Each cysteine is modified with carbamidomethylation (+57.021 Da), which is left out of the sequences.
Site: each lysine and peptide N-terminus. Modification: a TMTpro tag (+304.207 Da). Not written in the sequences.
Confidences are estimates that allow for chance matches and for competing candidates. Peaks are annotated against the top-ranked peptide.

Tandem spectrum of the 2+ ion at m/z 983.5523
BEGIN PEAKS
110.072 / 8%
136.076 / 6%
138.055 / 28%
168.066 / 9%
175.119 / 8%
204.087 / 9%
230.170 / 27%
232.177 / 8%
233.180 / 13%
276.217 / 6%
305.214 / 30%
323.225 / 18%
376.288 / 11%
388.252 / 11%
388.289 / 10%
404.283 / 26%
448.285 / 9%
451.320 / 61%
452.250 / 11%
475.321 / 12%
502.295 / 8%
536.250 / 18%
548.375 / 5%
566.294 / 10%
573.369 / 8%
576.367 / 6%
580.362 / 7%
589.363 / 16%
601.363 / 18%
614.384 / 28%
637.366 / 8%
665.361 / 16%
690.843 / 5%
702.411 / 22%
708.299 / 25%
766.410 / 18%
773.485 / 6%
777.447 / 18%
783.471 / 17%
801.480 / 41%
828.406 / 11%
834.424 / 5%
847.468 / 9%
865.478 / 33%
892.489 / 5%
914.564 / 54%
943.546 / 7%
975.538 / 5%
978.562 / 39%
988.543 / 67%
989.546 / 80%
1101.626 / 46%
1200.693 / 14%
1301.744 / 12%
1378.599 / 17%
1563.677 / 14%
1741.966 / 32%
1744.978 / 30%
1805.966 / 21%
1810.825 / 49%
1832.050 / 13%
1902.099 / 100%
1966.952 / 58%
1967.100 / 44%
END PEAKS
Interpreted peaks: immonium Y (136.076); whole tag (305.214); y1 (451.320); b1 (452.250); b2-CH4SO (502.295); b2 (566.294); b3-CH4SO (601.363); y2 (614.384); a3 (637.366); b3 (665.361); b4-CH4SO (702.411); b4 (766.410); y3 (777.447); b5-CH4SO (801.480); b5-H2O (847.468); b5 (865.478); b6-CH4SO (914.564); b6 (978.562); y5 (988.543); y5 13C (989.546); y6 (1101.626); y7 (1200.693); y8 (1301.744)
Suggested sequence: M(ox)NVTVLPNYYK
Posterior probability: 99%
PTMs: oxidation on M1; Molecular formula: C78[13C]14H146N16[15N]4O24S; Monoisotopic mass: 1965.0891 Da; Neutral mass: 1965.090 Da; Order not fixed by the main ion series: P7-N8

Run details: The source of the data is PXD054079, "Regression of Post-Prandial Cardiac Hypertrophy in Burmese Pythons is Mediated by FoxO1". Organism(s): Python bivittatus. Proteins were proteolysed with trypsin. Run on Q Exactive HF-X. Multiply charged fragments may be listed at their singly charged m/z, since the data were charge-deconvoluted.